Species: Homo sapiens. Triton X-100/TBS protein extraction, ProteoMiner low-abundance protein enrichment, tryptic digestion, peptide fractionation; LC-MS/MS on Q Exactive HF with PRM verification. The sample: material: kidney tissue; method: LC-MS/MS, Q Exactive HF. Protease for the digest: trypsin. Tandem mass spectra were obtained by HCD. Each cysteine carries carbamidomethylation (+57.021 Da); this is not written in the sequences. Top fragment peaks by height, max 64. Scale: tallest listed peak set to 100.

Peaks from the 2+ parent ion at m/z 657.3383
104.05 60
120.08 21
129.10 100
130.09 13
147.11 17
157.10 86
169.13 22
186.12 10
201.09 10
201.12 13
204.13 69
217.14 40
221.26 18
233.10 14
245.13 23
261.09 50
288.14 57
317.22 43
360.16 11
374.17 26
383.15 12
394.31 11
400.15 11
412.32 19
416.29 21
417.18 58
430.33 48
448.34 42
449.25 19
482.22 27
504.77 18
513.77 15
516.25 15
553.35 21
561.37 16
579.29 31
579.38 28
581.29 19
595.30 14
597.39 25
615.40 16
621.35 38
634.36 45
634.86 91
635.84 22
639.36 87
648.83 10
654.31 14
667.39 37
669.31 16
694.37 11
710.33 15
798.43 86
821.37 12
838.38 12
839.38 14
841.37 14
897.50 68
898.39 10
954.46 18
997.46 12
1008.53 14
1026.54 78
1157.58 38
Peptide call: (+43.01)-LMEVMNHVLGK
ID confidence: 99%
Theoretical neutral mass: 1312.6632 Da; Precursor mass error: -0.8 ppm; Backbone bonds with an ion: 10 of 10; Measured neutral mass: 1312.662 Da; Stretches of unproven order: none
Fragment annotation: 104.05 is imm. M, 129.10 is a1, 130.09 is y1-NH3, 147.11 is y1, 157.10 is b1, 186.12 is y2-H2O, 204.13 is y2, 233.10 is int. ME-CO, 261.09 is int. ME, 288.14 is b2, 317.22 is y3, 360.16 is int. MEV, 383.15 is int. MNH, 416.29 is y4, 417.18 is b3, 449.25 is y8(2+), 482.22 is int. VMNH, 504.77 is y9-H2O(2+), 513.77 is y9(2+), 516.25 is b4, 553.35 is y5, 579.29 is y10(2+), 648.83 is precursor-NH3(2+), 667.39 is y6, 798.43 is y7, 897.50 is y8, 898.39 is b7, 997.46 is b8, 1008.53 is y9-H2O, 1026.54 is y9, 1157.58 is y10